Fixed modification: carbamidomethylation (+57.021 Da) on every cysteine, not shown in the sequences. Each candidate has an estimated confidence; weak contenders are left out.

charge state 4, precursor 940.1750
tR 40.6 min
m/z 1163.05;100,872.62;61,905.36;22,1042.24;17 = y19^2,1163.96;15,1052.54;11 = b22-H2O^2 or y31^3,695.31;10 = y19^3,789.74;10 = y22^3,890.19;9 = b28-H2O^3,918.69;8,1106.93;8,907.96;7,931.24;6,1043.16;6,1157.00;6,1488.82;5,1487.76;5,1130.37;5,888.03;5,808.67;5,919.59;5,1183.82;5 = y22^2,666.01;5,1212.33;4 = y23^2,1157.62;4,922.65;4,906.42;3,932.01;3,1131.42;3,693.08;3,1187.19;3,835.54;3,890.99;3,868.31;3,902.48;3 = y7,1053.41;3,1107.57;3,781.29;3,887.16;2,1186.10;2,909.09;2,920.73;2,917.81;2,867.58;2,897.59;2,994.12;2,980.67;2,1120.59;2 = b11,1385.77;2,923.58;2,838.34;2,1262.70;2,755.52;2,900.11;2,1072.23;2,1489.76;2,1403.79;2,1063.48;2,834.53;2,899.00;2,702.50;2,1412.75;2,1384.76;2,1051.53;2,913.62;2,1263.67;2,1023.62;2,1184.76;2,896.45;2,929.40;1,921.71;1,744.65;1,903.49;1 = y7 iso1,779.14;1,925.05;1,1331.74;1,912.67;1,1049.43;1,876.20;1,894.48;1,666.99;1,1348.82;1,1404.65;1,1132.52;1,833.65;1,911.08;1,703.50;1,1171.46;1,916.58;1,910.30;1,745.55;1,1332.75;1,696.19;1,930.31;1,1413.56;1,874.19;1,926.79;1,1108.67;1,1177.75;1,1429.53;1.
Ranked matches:
1) (carb)-SAAPAYSEDKGGSAGPGEPEYGHDPASGGIFSSDYKR: 0.40
Precursor neutral mass: 3756.671 Da

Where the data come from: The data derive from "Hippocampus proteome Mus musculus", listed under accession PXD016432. Sample organism: Mus musculus. Enzyme: trypsin. Fragment spectra were generated by CID and measured on Orbitrap Fusion ETD. Fragment tolerance: 0.5 m/z.